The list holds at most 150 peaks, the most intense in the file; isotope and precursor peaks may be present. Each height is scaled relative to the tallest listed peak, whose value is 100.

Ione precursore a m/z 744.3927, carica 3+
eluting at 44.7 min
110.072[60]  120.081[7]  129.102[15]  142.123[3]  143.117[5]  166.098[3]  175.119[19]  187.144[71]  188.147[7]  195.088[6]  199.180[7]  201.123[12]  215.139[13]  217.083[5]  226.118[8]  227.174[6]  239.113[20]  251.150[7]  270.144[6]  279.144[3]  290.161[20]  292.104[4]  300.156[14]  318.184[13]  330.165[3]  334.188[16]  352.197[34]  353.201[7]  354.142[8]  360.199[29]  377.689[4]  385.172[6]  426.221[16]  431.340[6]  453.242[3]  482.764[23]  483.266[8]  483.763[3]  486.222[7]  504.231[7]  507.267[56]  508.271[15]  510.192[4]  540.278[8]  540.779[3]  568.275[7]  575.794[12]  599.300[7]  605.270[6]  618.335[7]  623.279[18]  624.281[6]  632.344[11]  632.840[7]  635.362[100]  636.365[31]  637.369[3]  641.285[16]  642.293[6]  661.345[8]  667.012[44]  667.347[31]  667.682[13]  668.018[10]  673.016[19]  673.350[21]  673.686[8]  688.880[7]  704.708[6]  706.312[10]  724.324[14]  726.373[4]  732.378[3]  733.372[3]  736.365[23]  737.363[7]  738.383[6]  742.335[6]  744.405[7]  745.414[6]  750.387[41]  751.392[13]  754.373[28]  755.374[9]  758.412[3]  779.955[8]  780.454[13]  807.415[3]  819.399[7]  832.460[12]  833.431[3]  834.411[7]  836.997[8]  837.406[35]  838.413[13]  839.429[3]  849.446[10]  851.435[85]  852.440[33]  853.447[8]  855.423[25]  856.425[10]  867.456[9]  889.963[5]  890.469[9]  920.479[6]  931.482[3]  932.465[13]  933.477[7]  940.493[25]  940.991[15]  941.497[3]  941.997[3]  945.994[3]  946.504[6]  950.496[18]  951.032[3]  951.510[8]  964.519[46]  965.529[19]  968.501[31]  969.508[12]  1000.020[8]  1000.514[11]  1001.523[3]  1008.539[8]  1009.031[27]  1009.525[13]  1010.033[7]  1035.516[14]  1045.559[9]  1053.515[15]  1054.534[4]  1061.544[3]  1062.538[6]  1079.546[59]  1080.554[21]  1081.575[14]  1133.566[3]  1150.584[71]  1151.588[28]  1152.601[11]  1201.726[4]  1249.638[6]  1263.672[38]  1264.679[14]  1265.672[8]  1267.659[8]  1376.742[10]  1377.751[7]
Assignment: TIHTDSSLLLADITDKFGQR
Assignment confidence: 99%
Formula: C97H159N27O33; Monoisotopic mass: 2230.1594 Da; Matched intensity: 75%; Bonds covered: 16 of 19; Protein: Guanine deaminase (GDA, Q9Y2T3); Residues: 144-163; Taxon: Homo sapiens; Residues whose order the peaks leave open: T1-I2, G18-Q19
Annotated peaks:
110.072,imm(H)
120.081,imm(F)
175.119,y1
187.144,a2
188.147,a2 13C
199.180,int(LL-CO)
201.123,int(SL)
215.139,b2
217.083,int(TD)
227.174,int(LL)
239.113,int(HT)
251.150,int(IH)
300.156,int(LAD)
318.184,y5 2+
330.165,int(DIT)
334.188,b3-H2O
352.197,b3
353.201,b3 13C
354.142,int(HTD)
360.199,y3
426.221,y7 2+
453.242,b4
482.764,y8 2+
483.266,y8 2+ 13C
483.763,y8 2+ 13C2
507.267,y4
508.271,y4 13C
540.278,y9 2+
540.779,y9 2+ 13C
568.275,b5
575.794,y10 2+
618.335,y5-NH3
632.344,y11 2+
632.840,y11 2+ 13C
635.362,y5
636.365,y5 13C
637.369,y5 13C2
673.016,y18 3+
673.350,y18 3+ 13C
673.686,y18 3+ 13C2
688.880,y12 2+
724.324,b7-H2O
732.378,y6-H2O
733.372,y6-NH3
738.383,precursor-H2O 3+
742.335,b7
750.387,y6
751.392,y6 13C
832.460,y15 2+
833.431,y7-H2O
834.411,y7-NH3
837.406,b8-H2O
838.413,b8-H2O 13C
851.435,y7
852.440,y7 13C
853.447,y7 13C2
855.423,b8
856.425,b8 13C
889.963,y16 2+
890.469,y16 2+ 13C
931.482,y17-H2O 2+
940.493,y17 2+
940.991,y17 2+ 13C
941.497,y17 2+ 13C2
941.997,y17 2+ 13C3
946.504,y8-H2O
950.496,b9-H2O
964.519,y8
965.529,y8 13C
968.501,b9
969.508,b9 13C
1000.020,y18-H2O 2+
1000.514,y18-NH3 2+
1009.031,y18 2+
1009.525,y18 2+ 13C
1010.033,y18 2+ 13C2
1061.544,y9-H2O
1079.546,y9
1080.554,y9 13C
1081.575,b10
1133.566,y10-NH3
1150.584,y10
1151.588,y10 13C
1152.601,y10 13C2
1249.638,b12-H2O
1263.672,y11
1264.679,y11 13C
1265.672,y11 13C2
1267.659,b12
1376.742,y12
1377.751,y12 13C

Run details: Sample from Homo sapiens. Tandem mass spectra were obtained by HCD.